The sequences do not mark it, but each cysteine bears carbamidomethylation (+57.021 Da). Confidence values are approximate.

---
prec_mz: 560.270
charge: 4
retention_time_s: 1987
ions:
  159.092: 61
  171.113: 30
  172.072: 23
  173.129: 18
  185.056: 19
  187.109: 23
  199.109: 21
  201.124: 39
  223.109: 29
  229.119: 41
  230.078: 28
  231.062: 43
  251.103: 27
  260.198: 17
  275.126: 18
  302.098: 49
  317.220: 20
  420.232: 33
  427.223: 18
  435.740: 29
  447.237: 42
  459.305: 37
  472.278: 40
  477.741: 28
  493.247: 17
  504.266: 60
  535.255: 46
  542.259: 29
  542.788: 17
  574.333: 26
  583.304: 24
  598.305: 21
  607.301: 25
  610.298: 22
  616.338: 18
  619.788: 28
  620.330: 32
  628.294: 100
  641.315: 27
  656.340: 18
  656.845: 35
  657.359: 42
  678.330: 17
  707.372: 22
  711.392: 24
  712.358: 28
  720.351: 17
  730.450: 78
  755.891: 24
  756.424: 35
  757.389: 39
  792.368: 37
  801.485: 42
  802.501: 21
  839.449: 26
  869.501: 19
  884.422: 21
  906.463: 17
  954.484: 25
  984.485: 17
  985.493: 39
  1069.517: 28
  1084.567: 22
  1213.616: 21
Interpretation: VEAQGGIGGDVWDDGAHDGVRK (confidence 0.99)
Modified residues: none; Monoisotopic mass: 2237.0461 Da; Backbone bonds with an ion: 12 of 21; Order taken from the database: V1-E2, A3-G6, G9-D10, G15-A16, G19-K22
Annotated peaks: 459.305 -> y4, 574.333 -> y5, 711.392 -> y6, 839.449 -> y8, 420.232 -> y8++, 954.484 -> y9, 477.741 -> y9++, 1069.517 -> y10, 535.255 -> y10++, 628.294 -> y11++, 792.368 -> y15++, 229.119 -> b2, 542.259 -> b6, 712.358 -> b8, 884.422 -> b10, 619.788 -> y11-NH3++, 201.124 -> a2, 230.078 -> internal GGD, 159.092 -> imm(W)

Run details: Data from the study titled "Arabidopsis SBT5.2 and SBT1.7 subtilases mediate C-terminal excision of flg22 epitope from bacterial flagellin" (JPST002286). Sample conditions: organism: Arabidopsis thaliana; strain: Columbia; material: submerged culture medium; genotype: wild type; medium: B5 liquid medium with 1% sucrose; extract: Lys-C/trypsin digest. The enzyme used for digestion was trypsin. Instrument used: Q Exactive. Fragmentation used: HCD.